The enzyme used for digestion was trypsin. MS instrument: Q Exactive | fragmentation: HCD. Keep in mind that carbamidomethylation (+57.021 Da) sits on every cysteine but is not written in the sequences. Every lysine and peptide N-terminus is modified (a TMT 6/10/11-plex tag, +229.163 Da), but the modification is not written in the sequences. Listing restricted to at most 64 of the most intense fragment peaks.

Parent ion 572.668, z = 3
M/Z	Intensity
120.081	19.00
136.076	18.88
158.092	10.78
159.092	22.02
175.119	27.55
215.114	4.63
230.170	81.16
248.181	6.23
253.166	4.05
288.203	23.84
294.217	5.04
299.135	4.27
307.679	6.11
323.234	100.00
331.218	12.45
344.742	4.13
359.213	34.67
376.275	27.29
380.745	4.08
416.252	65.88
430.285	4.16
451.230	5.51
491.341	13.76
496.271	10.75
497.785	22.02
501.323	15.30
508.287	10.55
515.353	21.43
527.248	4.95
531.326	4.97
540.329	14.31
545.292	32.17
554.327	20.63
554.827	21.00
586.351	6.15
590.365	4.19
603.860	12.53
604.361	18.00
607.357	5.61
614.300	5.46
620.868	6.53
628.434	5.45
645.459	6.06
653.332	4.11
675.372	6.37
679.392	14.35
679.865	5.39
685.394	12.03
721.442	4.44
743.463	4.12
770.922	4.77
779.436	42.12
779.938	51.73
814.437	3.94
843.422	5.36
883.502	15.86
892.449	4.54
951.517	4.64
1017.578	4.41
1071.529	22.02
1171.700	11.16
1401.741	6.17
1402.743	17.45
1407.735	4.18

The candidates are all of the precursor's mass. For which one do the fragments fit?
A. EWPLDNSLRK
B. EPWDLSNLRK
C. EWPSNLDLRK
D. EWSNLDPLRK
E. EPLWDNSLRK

C fits best. Matches (b and y ions) = 9 for A, 6 for B, 11 for C, 9 for D and 6 for E.

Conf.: fairly confident
Ions assigned: 376.275 = y1 | 645.459 = y3 | 323.234 = y3 2+ | 380.745 = y4 2+ | 1171.700 = y8 | 586.351 = y8 2+ | 679.392 = y9 2+ | 359.213 = b1 | 545.292 = b2 | 843.422 = b5 | 1071.529 = b7 | 515.353 = y2-NH3 | 628.434 = y3-NH3 | 743.463 = y4-NH3 | 331.218 = a1 | 299.135 = int PSN | 527.248 = int PSNLD | 159.092 = imm. W | 230.170 = whole tag